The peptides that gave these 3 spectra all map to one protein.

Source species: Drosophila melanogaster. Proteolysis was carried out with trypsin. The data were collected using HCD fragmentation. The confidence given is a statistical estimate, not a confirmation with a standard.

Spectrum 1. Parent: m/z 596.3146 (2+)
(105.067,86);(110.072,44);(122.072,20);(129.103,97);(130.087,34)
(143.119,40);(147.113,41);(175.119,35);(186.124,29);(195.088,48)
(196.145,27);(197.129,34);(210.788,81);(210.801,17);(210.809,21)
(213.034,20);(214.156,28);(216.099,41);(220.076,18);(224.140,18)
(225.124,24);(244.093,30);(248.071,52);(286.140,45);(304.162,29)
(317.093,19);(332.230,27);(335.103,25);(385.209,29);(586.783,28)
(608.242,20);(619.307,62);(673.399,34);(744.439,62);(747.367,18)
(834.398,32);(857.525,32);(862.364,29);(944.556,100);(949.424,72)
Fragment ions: {"147.113": "y1 +K", "332.230": "y3 +GK", "673.399": "y6 +NNI", "744.439": "y7 +A", "857.525": "y8 +L", "944.556": "y9 +S", "248.071": "b2 +SC(+57.02)", "335.103": "b3 +S", "129.103": "y1-H2O", "130.087": "y1-NH3", "317.093": "b3-H2O", "220.076": "a2"}
Proposed peptide: SC(+57.02)SLANNIGKK
Estimated probability: 99%

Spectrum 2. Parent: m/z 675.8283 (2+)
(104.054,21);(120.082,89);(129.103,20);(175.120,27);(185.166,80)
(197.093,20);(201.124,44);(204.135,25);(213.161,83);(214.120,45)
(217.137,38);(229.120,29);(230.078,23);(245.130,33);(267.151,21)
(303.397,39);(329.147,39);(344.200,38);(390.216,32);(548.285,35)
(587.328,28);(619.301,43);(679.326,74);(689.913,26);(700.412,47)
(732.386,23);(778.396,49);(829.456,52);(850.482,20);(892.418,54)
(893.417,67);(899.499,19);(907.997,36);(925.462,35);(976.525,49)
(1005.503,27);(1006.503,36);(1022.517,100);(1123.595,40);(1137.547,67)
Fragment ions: {"204.135": "y2 +GK", "390.216": "y3 +W", "548.285": "y5 +SA", "679.326": "y6 +M", "778.396": "y7 +V", "925.462": "y8 +F", "1022.517": "y9 +P", "1137.547": "y10 +D", "214.120": "b2 +VN", "329.147": "b3 +D", "129.103": "y1-H2O", "197.093": "b2-NH3", "344.200": "internal PFV", "104.054": "Imm-M", "120.082": "Imm-F"}
Proposed peptide: VNDPFVMSAWGK
Estimated probability: 90%

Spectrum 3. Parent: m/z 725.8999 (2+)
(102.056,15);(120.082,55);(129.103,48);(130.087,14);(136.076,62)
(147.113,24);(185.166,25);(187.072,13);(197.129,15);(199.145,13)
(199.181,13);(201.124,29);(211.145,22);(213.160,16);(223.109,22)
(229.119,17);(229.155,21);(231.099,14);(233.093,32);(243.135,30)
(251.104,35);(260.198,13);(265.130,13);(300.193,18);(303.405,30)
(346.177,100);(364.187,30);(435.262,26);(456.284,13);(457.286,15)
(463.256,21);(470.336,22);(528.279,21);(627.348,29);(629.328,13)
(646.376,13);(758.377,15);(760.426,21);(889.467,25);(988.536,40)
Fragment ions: {"646.376": "y6", "760.426": "y7 +N", "889.467": "y8 +E", "988.536": "y9 +V", "251.104": "b2 +YS", "364.187": "b3 +L", "463.256": "b4 +V", "243.135": "y2-H2O", "233.093": "b2-H2O", "346.177": "b3-H2O", "223.109": "a2", "435.262": "a4", "185.166": "internal LV-CO", "199.145": "internal VV", "201.124": "internal SL", "213.160": "internal LV", "229.119": "internal VE", "231.099": "internal TE", "300.193": "internal SLV", "102.056": "Imm-E", "136.076": "Imm-Y"}
Proposed peptide: YSLVVENGKVTEL
Estimated probability: 99%

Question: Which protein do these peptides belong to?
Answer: Peroxiredoxin-5 (Prx5, Q960M4).

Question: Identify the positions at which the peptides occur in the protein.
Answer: VNDPFVMSAWGK (108-119), YSLVVENGKVTEL (158-170), SCSLANNIGKK (180-190).

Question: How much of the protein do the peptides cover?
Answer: 36 of 190 residues (19%).